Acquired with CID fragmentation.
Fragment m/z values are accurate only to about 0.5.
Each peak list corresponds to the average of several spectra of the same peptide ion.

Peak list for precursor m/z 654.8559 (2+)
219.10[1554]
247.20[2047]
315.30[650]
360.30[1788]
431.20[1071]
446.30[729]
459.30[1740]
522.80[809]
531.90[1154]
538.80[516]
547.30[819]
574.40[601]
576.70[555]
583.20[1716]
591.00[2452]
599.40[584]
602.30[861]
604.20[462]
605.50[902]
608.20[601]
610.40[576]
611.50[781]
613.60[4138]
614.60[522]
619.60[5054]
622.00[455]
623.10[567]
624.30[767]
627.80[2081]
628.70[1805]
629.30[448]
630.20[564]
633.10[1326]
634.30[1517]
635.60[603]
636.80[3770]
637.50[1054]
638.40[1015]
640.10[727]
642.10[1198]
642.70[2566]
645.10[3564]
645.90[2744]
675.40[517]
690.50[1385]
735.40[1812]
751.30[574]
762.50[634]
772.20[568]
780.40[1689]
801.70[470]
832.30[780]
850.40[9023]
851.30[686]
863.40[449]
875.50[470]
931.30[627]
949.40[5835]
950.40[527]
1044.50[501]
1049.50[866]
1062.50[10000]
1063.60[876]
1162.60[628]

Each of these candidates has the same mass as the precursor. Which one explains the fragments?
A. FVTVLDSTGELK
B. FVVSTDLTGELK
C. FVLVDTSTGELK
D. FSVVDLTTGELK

C fits best.

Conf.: very high, 99%
Annotation: 446.30 y(4), 547.30 y(5) +T, 634.30 y(6) +S, 735.40 y(7) +T, 850.40 y(8) +D, 949.40 y(9) +V, 1062.50 y(10) +L, 531.90 y(10)²⁺, 247.20 b(2) +FV, 360.30 b(3) +L, 459.30 b(4) +V, 574.40 b(5) +D, 675.40 b(6) +T, 762.50 b(7) +S, 863.40 b(8) +T, 1049.50 b(10) +GE, 1162.60 b(11) +L, 832.30 y(8)-H2O, 1044.50 y(10)-H2O, 522.80 y(10)-H2O²⁺, 219.10 a(2), 431.20 a(4), 851.30 y(8)+i, 950.40 y(9)+i, 1063.60 y(10)+i